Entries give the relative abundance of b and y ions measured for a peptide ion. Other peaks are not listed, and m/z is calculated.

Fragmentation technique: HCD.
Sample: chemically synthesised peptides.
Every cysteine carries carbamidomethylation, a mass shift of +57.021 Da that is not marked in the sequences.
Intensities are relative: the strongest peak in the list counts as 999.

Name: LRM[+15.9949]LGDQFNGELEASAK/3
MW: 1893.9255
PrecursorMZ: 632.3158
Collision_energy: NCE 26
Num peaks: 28
147.113 90 y1
218.150 80 y2
305.182 120 y3
309.676 40 y6++
351.684 190 b6++
376.219 260 y4
402.709 30 y8++
415.713 290 b7++
417.228 80 b3
459.730 100 y9++
489.247 270 b8++
505.262 370 y5
530.312 180 b4
533.264 110 y10++
546.269 200 b9++
574.779 160 b10++
587.333 160 b5
618.346 659 y6
639.301 80 b11++
683.318 30 y13++
702.360 509 b6
747.388 200 y7
804.410 999 y8
813.377 40 y15++
830.419 779 b7
918.453 809 y9
977.487 260 b8
1065.521 230 y10

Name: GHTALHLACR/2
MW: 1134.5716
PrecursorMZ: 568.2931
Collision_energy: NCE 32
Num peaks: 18
175.119 140 y1
195.088 999 b2
296.135 340 b3
328.668 80 y5++
335.150 50 y2
367.172 170 b4
406.187 170 y3
420.729 20 y7++
471.253 140 y8++
480.257 110 b5
519.271 240 y4
539.782 70 y9++
617.315 50 b6
656.330 619 y5
730.399 40 b7
769.414 400 y6
840.451 699 y7
941.499 969 y8

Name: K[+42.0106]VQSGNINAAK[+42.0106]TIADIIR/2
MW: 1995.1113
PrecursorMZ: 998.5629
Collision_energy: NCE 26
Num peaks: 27
175.119 230 y1
270.181 390 b2
288.203 210 y2
398.240 340 b3
401.287 180 y3
485.272 70 b4
516.314 230 y4
587.351 539 y5
656.336 190 b6
700.435 270 y6
769.420 330 b7
801.483 649 y7
854.965 210 b16++
863.976 410 y16++
883.463 70 b8
954.500 160 b9
971.588 330 y8
1042.625 539 y9
1113.663 370 y10
1195.643 140 b11
1227.706 999 y11
1296.691 50 b12
1340.790 270 y12
1454.833 190 y13
1511.854 330 y14
1598.886 450 y15
1726.945 180 y16

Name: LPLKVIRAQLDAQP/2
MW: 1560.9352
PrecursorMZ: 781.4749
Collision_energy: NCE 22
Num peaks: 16
116.071 30 y1
244.129 10 y2
315.166 20 y3
452.323 20 b4
551.392 20 b5
566.882 20 b10++
624.395 40 b11++
659.914 30 b12++
723.943 999 b13++
724.933 30 y13++
1011.558 20 y9
1019.672 20 b9
1110.627 20 y10
1132.756 20 b10
1247.783 20 b11
1318.821 30 b12

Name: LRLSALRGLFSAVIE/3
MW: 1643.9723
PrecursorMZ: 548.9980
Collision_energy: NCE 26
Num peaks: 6
148.060 210 y1
261.145 180 y2
607.872 10 b11++
643.391 230 b12++
692.925 999 b13++
749.467 410 b14++

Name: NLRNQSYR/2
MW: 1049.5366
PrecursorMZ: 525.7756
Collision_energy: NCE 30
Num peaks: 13
175.119 999 y1
228.134 210 b2
338.182 110 y2
357.188 70 b6++
384.235 180 b3
425.214 200 y3
468.754 190 y7++
498.278 320 b4
553.273 160 y4
626.337 200 b5
667.316 609 y5
713.369 340 b6
876.432 629 b7

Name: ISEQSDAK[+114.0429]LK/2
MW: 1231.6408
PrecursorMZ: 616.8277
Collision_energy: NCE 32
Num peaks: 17
147.113 130 y1
201.123 230 b2
260.197 180 y2
330.166 20 b3
452.248 80 y7++
458.225 40 b4
502.335 200 y3
516.770 40 y8++
560.286 160 y9++
573.372 330 y4
660.284 20 b6
688.399 320 y5
775.431 999 y6
903.489 470 y7
973.458 60 b8
1032.532 440 y8
1119.564 729 y9

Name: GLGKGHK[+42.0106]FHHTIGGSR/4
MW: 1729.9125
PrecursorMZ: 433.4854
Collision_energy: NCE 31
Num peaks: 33
171.113 210 b2
175.119 110 y1
228.134 30 b3
275.658 20 b6++
319.172 70 y3
360.711 40 b7++
364.196 280 y7++
376.194 999 y4
381.205 60 b10+++
394.544 10 y10+++
413.251 10 b5
414.888 30 b11+++
432.725 110 y8++
440.230 50 y11+++
459.237 140 y12+++
489.278 689 y5
501.936 50 y13+++
502.775 140 b9++
506.260 120 y9++
520.943 789 y14+++
550.310 130 b6
571.304 100 b10++
590.326 649 y6
591.312 420 y10++
621.828 20 b11++
659.842 110 y11++
688.353 450 y12++
720.415 10 b7
727.385 250 y7
864.443 80 y8
867.484 30 b8
1004.542 20 b9
1011.512 70 y9

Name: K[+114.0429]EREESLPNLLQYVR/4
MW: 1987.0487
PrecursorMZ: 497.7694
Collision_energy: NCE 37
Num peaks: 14
175.119 260 y1
274.187 60 y2
437.251 250 y3
493.749 110 b7++
542.275 90 b8++
565.309 999 y4
599.297 60 b9++
655.839 70 b10++
678.393 270 y5
786.374 50 b5
791.477 50 y6
873.406 160 b6
986.490 619 b7
1197.586 130 b9

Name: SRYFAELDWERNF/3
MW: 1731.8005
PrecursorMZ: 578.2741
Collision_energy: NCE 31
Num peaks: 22
166.086 70 y1
244.140 40 b2
280.129 10 y2
283.140 20 y4++
313.158 30 b5++
376.180 90 y5++
377.680 40 b6++
407.204 30 b3
433.693 10 y6++
434.222 10 b7++
436.230 240 y3
554.272 170 b4
565.273 519 y4
584.775 30 b9++
625.309 330 b5
727.347 100 b11++
751.352 579 y5
754.352 999 b6
784.368 120 b12++
866.379 559 y6
979.463 100 y7
982.463 340 b8

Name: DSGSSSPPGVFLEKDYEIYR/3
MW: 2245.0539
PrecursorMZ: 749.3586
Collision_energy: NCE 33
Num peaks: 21
175.119 250 y1
203.066 120 b2
260.088 40 b3
338.182 30 y2
347.120 60 b4
451.266 30 y3
580.309 40 y4
614.814 20 y9++
688.348 60 y10++
743.372 170 y5
766.393 60 y12++
814.920 360 y13++
858.399 100 y6
863.446 999 y14++
906.962 100 y15++
950.478 60 y16++
986.494 100 y7
1022.505 30 y18++
1115.537 70 y8
1228.621 80 y9
1375.689 60 y10

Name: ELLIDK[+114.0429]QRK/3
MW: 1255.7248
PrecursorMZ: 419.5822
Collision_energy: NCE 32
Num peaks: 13
147.113 130 y1
216.140 40 y3++
243.134 50 b2
303.214 70 y2
337.209 380 y4++
394.722 909 y5++
431.272 190 y3
451.264 999 y6++
507.806 689 y7++
564.348 30 y8++
673.410 240 y4
788.437 769 y5
901.521 140 y6

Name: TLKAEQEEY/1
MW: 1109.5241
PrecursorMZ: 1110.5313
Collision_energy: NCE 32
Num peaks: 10
182.081 90 y1
215.139 200 b2
343.234 220 b3
414.271 999 b4
543.314 639 b5
671.372 430 b6
800.415 400 b7
896.400 509 y7
929.457 440 b8
1009.484 110 y8

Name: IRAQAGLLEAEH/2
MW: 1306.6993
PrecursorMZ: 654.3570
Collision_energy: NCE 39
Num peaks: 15
156.077 999 y1
270.192 30 b2
285.119 80 y2
341.230 30 b3
355.719 20 b7++
356.156 60 y3
469.288 20 b4
485.199 20 y4
540.325 10 b5
597.347 90 b6
710.431 190 b7
823.515 90 b8
952.557 190 b9
1023.595 50 b10
1152.637 100 b11